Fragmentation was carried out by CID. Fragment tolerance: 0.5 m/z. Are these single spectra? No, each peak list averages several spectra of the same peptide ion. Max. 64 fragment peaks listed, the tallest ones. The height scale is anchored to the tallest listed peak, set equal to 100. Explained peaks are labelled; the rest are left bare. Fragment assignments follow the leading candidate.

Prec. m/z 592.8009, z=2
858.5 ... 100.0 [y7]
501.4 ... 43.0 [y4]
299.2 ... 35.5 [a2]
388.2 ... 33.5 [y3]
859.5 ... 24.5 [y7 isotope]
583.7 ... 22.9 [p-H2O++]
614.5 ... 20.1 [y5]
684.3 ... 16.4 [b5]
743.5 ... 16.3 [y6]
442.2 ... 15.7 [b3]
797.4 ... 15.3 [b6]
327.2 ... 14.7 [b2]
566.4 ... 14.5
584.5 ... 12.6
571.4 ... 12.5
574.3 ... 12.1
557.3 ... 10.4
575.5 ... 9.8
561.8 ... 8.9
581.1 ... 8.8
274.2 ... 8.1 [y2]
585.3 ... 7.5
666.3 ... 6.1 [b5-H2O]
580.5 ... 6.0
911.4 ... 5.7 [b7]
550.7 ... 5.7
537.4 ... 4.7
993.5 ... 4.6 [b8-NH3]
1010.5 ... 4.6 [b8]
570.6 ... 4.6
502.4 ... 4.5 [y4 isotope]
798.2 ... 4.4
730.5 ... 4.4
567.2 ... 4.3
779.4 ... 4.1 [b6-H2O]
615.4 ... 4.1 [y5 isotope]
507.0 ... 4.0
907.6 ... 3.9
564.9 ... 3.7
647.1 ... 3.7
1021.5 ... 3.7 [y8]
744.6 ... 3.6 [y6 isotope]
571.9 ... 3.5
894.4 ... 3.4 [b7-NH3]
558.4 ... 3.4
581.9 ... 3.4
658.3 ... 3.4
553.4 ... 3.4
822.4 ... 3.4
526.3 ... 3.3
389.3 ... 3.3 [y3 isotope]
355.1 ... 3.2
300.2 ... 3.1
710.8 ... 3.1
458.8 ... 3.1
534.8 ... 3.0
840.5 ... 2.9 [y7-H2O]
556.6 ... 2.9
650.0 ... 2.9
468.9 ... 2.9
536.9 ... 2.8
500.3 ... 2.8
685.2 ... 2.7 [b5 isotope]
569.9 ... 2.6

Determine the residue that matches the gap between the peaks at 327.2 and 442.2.
Observed 115.0, residue mass 115.0, matched to aspartate (D).

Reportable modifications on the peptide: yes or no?
No, nothing to report.

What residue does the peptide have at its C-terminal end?
That is arginine (R).

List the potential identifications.
YYDELLNVR (0.99)

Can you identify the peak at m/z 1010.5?
That's b8 at m/z 1010.5, in other words the first 8 residues (YYDELLNV), charge 1+.

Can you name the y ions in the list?
y2, y3, y4, y5, y6, y7 and y8.

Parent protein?
Histone transcription regulator 3 homolog (hip3, P87315), residues 50 to 58.